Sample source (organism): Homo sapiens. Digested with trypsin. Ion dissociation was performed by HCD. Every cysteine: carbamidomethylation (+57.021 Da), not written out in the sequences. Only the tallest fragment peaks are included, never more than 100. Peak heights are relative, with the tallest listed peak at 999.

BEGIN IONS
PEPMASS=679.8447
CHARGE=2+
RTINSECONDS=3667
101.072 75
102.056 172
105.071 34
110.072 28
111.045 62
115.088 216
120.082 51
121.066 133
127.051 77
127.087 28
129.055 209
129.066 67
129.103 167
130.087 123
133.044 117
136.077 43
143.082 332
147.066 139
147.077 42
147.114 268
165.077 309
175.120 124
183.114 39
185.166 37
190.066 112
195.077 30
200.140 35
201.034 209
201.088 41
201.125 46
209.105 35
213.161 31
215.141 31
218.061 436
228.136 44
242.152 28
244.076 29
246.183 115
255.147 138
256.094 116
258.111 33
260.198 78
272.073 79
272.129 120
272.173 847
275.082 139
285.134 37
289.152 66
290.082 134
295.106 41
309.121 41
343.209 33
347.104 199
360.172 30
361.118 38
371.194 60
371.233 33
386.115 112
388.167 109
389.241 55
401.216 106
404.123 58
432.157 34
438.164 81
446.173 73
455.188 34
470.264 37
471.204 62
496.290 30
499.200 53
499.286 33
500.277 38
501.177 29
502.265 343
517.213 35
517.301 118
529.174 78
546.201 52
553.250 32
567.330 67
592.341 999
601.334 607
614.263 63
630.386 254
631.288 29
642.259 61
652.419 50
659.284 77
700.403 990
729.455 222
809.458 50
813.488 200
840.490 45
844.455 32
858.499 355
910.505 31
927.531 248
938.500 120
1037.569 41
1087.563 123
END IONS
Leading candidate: AAECNIVVTQ(+0.98)PR (99%)
Mods: deamidation on Q10
Elemental formula: C56H95N17O20S
Explained intensity: 43%
Taxon: Homo sapiens
Measured neutral mass: 1357.675 Da
Order not shown by the fragments: none
Identified fragments: immonium E at 102.056; a_2 at 115.088; immonium C(cam) at 133.044; b_2 at 143.082; y_1 at 175.120; y_2-17 at 255.147; b_3 at 272.129; y_2 at 272.173; internal-AEC at 361.118; internal-ECN-18 at 386.115; internal-CNI at 388.167; y_3 at 401.216; internal-ECN at 404.123; b_4 at 432.157; y_4 at 502.265; internal-ECNI at 517.213; b_5-17 at 529.174; b_5 at 546.201; y_5 at 601.334; a_6 at 631.288; b_6-17 at 642.259; b_6 at 659.284; y_6 at 700.403; y_7 at 813.488; y_8-17 at 910.505; y_8 at 927.531; y_9 at 1087.563